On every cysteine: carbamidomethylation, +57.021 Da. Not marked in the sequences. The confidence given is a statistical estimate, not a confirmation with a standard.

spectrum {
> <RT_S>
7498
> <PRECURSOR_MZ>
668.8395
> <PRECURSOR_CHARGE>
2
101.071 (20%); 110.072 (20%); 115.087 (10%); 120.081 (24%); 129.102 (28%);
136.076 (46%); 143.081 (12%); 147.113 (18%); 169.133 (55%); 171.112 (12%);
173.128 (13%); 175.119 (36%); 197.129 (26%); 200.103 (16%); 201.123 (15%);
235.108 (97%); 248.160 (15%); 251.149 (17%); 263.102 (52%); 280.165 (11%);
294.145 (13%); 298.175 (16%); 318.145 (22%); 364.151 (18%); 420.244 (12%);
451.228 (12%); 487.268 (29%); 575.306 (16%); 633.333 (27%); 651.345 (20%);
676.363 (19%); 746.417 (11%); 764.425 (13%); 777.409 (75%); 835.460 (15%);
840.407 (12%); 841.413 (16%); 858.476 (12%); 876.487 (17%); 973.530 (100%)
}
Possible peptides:
#1 DFTPVTTSVVDR - high, 99%
Theoretical neutral mass: 1335.6670 Da | Intensity explained: 58% | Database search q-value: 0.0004
Peaks accounted for:
| m/z | ion |
|---|---|
| 120.081 | imm(F) |
| 169.133 | PV-28 internal |
| 173.128 | VT-28 internal |
| 175.119 | y1 |
| 197.129 | PV internal |
| 201.123 | VT internal |
| 235.108 | a2 |
| 263.102 | b2 |
| 280.165 | TPV-18 internal |
| 298.175 | TPV internal |
| 364.151 | b3 |
| 487.268 | y9^2 |
| 676.363 | y6 |
| 777.409 | y7 |
| 973.530 | y9 |
Likely also present: HLEAISLAAENSDYATATK [z=3] - y1 147.113, y2 248.160, b2 251.149, y4 420.244, b4 451.228, b6 651.345, b7 764.425, b8 835.460

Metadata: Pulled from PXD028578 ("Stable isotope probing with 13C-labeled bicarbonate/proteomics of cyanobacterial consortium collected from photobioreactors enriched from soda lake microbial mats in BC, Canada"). Recorded for this sample: organism: cyanobacterial consortium (Candidatus Phormidium alkaliphilum with heterotrophic bacteria); material: cell pellet; treatment: 13C-bicarbonate (2% 13C); setting: stirred photobioreactor, 16:8 h light:dark. Peptides were generated by digestion with trypsin. Mass spectrometer: Q Exactive. Fragmentation method: HCD.